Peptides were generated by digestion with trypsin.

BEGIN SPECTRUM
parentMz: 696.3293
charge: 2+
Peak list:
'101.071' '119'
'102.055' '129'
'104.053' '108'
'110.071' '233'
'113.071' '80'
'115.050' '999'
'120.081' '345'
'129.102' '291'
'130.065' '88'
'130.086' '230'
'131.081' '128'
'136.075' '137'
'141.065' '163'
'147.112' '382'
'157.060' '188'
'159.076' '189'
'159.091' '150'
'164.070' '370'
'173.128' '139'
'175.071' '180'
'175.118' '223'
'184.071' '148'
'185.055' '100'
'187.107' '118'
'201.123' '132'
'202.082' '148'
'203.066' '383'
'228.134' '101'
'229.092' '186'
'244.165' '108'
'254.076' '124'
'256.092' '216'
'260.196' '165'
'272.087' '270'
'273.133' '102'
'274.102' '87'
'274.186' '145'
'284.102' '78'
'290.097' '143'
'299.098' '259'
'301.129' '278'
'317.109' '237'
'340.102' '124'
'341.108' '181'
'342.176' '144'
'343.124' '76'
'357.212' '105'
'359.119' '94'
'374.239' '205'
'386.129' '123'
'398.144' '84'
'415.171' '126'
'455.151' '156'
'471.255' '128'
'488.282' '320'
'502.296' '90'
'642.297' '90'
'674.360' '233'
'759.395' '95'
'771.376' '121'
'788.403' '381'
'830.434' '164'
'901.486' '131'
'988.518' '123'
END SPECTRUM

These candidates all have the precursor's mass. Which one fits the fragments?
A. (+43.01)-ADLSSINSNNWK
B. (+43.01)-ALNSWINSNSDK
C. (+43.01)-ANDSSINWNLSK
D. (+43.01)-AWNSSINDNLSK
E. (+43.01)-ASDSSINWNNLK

Best fit: E

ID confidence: 85%
Matched peaks:
mz,ion
115.05,b1
129.10,y1-H2O
130.09,y1-NH3
147.11,y1
159.09,imm(W)
184.07,b2-H2O
202.08,b2
260.20,y2
272.09,int(SDS-H2O)
290.10,int(SDS)
299.10,b3-H2O
317.11,b3
342.18,int(NNL)
357.21,y3-NH3
374.24,y3
386.13,b4-H2O
415.17,int(NWN)
471.26,y4-NH3
488.28,y4
674.36,y5
771.38,y6-NH3
788.40,y6
901.49,y7
988.52,y8